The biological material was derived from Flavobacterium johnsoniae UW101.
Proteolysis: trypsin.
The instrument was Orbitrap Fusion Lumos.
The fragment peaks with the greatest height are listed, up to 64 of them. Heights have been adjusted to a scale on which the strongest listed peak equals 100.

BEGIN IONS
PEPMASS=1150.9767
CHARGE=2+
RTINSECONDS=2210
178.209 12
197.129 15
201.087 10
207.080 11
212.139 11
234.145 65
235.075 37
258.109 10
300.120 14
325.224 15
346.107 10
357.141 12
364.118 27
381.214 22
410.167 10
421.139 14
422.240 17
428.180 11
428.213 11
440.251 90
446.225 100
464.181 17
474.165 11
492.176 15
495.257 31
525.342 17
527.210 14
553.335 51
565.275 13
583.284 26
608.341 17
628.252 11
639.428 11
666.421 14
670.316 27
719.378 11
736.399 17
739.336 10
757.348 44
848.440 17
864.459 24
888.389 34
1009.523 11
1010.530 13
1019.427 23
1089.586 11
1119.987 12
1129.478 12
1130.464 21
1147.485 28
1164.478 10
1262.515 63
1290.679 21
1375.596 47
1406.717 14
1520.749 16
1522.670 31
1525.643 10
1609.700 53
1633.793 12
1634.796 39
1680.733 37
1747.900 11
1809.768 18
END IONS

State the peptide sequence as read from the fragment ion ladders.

Given a precursor m/z of 1150.9767 and a charge of 2+, the neutral mass equals 2299.939 Da.

y series, read from the C-terminus, starting from water plus a proton (19.018):
y2 234.145: +215.127 = tentatively K + S, order unknown
y4 446.225: +212.080 = tentatively D + P, order unknown
y5 583.284: +137.059 = H
y6 670.316: +87.032 = S
y7 757.348: +87.032 = S
y8 888.389: +131.041 = M
y9 1019.427: +131.038 = M
y10 1147.485: +128.058 = Q
y11 1262.515: +115.030 = D
y12 1375.596: +113.081 = L/I
y13 1522.670: +147.074 = F
y14 1609.700: +87.030 = S
y15 1680.733: +71.033 = A
y16 1809.768: +129.035 = E
Beyond the last y ion, up to the whole peptide (MH+): 491.18 = a gap, left open

Series: b; read from: N-terminus; start: a proton (1.007):
b2 235.075: +234.068 = tentatively M(+15.99) + S, order unknown
b3 364.118: +129.043 = E
b4 421.139: +57.021 = G
b5 492.176: +71.037 = A

Putting the steps together: [234.068]EGAEASFLDQMMSSH[212.080][215.127]. This is not a full sequence. I and L are not distinguished.

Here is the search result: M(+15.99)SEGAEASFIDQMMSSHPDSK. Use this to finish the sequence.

234.068: M(+15.99)S, 234.067 by calculation
212.080: PD, 212.080 by calculation
215.127: SK, 215.127 by calculation
Its calculated mass is 2299.940 Da, and the precursor gives 2299.939.

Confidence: very high, 99%
Explained peaks:
201.087 AE internal
207.080 a2
234.145 y2
235.075 b2
258.109 EGA internal
300.120 b3-CH4SO
346.107 b3-H2O
357.141 b4-CH4SO
364.118 b3
421.139 b4
428.180 b5-CH4SO
428.213 y4-H2O
446.225 y4
464.181 a5
474.165 b5-H2O
492.176 b5
565.275 y5-H2O
583.284 y5
670.316 y6
739.336 y7-H2O
757.348 y7
888.389 y8
1019.427 y9
1129.478 y10-H2O
1130.464 y10-NH3
1147.485 y10
1262.515 y11
1375.596 y12
1522.670 y13
1609.700 y14
1680.733 y15
1809.768 y16